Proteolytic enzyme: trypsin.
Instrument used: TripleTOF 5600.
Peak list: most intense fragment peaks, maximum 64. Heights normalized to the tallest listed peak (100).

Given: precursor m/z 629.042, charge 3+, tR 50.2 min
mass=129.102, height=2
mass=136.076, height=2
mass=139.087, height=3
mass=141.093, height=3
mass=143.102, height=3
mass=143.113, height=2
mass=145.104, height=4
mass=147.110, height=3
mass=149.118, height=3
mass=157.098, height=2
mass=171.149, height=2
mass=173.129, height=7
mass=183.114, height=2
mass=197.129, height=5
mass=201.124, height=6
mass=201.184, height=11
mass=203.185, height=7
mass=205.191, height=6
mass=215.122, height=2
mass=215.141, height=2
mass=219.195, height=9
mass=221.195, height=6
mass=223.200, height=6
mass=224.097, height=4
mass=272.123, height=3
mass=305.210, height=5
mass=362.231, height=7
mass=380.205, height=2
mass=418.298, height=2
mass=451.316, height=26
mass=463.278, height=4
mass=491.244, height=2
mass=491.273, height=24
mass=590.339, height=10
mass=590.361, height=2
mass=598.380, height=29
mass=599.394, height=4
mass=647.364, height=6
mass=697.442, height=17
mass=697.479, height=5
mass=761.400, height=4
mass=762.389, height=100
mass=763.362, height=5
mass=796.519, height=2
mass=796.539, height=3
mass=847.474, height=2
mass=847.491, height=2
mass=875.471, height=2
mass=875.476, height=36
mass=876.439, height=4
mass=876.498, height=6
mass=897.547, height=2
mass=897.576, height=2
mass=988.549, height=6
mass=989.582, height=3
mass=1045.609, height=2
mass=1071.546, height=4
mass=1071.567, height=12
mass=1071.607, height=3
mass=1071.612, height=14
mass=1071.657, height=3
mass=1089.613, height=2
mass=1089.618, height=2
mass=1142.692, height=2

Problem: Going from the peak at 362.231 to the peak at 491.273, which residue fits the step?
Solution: Observed 129.042, residue mass 129.043, matched to glutamate (E).

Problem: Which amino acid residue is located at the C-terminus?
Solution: Lysine, written K.

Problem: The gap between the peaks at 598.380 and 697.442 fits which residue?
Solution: The step is 99.062; valine (V) has residue mass 99.068 and matches it.

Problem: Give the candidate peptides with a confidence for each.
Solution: [iTRAQ8plex]-GEVGDILTVVFK[iTRAQ8plex] [99%]

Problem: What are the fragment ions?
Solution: 129.102 is int(VG-CO), 157.098 is int(VG), 173.129 is int(TV-CO), 201.124 is int(TV), 272.123 is int(VGD), 305.210 is tag ion, 362.231 is b1, 451.316 is y1, 463.278 is a2, 491.273 is b2, 590.339 is b3, 598.380 is y2, 647.364 is b4, 697.442 is y3, 762.389 is b5, 796.519 is y4, 847.474 is a6, 875.476 is b6, 897.576 is y5, 988.549 is b7, 1071.607 is b8-H2O, 1089.613 is b8

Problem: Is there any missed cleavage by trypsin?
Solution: Missed cleavages: none.